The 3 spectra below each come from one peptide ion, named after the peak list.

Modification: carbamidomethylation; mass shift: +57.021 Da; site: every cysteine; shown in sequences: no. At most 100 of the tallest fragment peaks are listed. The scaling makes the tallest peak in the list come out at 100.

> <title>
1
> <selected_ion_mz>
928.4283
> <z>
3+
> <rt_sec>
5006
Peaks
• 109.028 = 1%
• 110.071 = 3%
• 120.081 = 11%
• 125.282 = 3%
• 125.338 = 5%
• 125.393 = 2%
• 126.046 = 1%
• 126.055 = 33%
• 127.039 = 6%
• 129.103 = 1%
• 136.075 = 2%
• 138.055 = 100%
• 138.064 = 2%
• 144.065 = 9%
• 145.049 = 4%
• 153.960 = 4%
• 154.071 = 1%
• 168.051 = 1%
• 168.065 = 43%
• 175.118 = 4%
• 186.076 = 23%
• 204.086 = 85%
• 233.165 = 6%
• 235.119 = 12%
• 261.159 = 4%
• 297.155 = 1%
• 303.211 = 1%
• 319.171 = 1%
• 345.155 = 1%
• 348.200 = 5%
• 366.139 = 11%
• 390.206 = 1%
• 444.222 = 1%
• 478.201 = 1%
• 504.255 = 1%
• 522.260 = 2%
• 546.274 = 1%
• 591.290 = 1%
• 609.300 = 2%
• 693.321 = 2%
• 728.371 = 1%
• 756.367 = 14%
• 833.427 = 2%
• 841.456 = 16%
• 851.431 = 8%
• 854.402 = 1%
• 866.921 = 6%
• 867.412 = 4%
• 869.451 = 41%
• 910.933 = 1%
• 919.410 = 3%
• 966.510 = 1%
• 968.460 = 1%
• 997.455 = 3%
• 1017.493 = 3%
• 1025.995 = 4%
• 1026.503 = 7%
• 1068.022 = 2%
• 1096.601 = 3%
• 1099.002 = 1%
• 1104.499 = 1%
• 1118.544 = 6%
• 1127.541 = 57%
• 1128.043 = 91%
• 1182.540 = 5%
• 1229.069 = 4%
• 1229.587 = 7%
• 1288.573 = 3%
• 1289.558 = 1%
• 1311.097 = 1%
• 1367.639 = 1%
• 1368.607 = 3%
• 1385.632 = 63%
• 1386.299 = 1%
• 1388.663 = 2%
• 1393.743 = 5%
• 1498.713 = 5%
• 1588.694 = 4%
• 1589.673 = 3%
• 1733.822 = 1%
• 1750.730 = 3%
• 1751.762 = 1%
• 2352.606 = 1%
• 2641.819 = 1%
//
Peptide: FLSSSPHLPPSSYFN[Glycan:HexNAc2Hex2]ASGR with an M+2 precursor
Est. probability: 90%
Also possible: none found
Intensity explained: 72% | Bonds covered: 9 of 18 | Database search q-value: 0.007
Assigned peaks:
HexNAc fragment	138.055
Y1++ 13C	1128.043
HexNAc	204.086
Y1++	1127.541
HexNAc-2H2O	168.065
b8	869.451
HexNAc-H2O	186.076
a8	841.456
b7	756.367
int. PH	235.119
HexHexNAc	366.139
immonium F	120.081
HexNAc fragment	144.065
b8-H2O	851.431
Y0++ 13C	1026.503
a2	233.165
b16++	866.921
y11	1182.540
int. PHL	348.200
Y0++	1025.995
y1	175.118
Y2++	1229.069
b2	261.159
immonium H	110.071
immonium Y	136.075
b5	522.260
y3	319.171
y5	504.255
b9	966.510
a7	728.371
y4	390.206

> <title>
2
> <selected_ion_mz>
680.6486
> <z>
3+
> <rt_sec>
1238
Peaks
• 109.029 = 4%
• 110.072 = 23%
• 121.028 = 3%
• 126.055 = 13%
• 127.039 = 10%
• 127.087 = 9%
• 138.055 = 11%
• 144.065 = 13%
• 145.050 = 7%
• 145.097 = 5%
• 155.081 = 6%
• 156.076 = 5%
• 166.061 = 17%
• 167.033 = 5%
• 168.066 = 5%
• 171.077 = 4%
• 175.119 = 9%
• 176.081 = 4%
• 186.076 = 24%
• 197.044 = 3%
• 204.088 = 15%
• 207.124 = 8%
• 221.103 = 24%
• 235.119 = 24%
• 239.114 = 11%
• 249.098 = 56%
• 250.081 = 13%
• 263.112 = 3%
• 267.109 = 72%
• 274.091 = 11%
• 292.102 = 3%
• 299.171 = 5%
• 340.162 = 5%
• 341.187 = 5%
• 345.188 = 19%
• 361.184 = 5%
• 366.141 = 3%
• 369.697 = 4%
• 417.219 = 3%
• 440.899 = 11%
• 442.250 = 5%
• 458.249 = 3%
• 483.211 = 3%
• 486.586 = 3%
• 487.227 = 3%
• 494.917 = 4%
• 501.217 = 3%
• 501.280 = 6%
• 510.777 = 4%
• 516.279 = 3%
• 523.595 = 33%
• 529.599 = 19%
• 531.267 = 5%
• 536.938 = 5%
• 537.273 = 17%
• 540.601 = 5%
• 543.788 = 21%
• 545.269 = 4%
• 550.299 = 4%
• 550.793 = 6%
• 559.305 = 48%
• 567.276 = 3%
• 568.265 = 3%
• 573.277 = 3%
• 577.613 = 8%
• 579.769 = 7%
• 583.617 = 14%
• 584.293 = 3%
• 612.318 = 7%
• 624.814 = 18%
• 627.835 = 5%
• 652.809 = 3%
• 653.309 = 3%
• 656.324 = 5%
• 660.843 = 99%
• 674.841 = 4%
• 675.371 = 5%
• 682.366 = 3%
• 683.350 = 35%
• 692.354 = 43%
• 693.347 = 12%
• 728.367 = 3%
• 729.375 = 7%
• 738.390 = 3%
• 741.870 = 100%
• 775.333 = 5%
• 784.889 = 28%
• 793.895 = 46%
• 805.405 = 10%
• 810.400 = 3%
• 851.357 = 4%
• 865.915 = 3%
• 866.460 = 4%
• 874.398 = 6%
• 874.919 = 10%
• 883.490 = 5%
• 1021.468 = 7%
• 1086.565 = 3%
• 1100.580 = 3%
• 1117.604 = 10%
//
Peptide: EHPHPT[Glycan:O-HexNAc1Hex1NeuAc1]ARPWR
Est. probability: 90%
Also possible: none found
Intensity explained: 38% | Bonds covered: 6 of 10
Assigned peaks:
b2	267.109
b2-H2O	249.098
y9++	559.305
Y1++	793.895
Y0++	692.354
HexNAc-H2O	186.076
immonium H	110.072
Y1+++	529.599
HexNAc	204.088
HexNAc fragment	144.065
NeuAc-H2O	274.091
a2	239.114
HexNAc fragment	138.055
y9	1117.604
y1	175.119
y9-NH3++	550.793
y7	883.490
y10++	627.835
HexNAc-2H2O	168.066
y7++	442.250
y8++	510.777
y7-NH3	866.460
y9-H2O++	550.299
b4-H2O	483.211
NeuAc	292.102
HexHexNAc	366.141
y9-NH3	1100.580
y3	458.249
b4	501.217

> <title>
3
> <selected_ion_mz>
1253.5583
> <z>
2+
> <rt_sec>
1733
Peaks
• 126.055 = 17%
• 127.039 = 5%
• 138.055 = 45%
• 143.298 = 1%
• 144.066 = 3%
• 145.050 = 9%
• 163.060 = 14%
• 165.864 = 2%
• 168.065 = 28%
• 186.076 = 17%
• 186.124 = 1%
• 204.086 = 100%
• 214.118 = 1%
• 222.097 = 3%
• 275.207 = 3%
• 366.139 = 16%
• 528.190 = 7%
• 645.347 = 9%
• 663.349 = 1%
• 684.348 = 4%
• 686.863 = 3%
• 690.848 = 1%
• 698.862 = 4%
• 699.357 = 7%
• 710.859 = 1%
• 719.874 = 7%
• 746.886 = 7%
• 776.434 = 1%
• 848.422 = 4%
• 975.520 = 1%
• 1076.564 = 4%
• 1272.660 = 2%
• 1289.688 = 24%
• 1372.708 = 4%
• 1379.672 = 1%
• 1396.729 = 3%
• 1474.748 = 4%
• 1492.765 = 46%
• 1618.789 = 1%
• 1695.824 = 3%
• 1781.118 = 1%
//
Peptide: N[Glycan:HexNAc2Hex5]VTAQICIDKK
Est. probability: 90%
Also possible: none found
Intensity explained: 74% | Bonds covered: 5 of 10 | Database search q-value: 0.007
Assigned peaks:
HexNAc	204.086
Y1	1492.765
HexNAc fragment	138.055
HexNAc-2H2O	168.065
Y0	1289.688
HexNAc-H2O	186.076
HexHexNAc	366.139
Y1++	746.886
Hex2HexNAc	528.190
Y2++	848.422
HexNAc fragment	144.066
y2	275.207
y5	663.349
y6	776.434
b2	214.118
y8	975.520
a2	186.124

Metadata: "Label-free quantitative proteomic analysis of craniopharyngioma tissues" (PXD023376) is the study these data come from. organism=Homo sapiens. Label-free proteomic comparison of the two craniopharyngioma subtypes, adamantinomatous (ACP) and papillary (PCP), using frozen tumor tissue. Six ACP and six PCP tumors were each analysed by single-run LC-MS/MS to find subtype-associated protein changes. Experimental condition: material: tumor tissue; clinical group: adamantinomatous craniopharyngioma. Enzyme: trypsin. The mass spectrometer used was Q Exactive Plus, with HCD as the fragmentation method.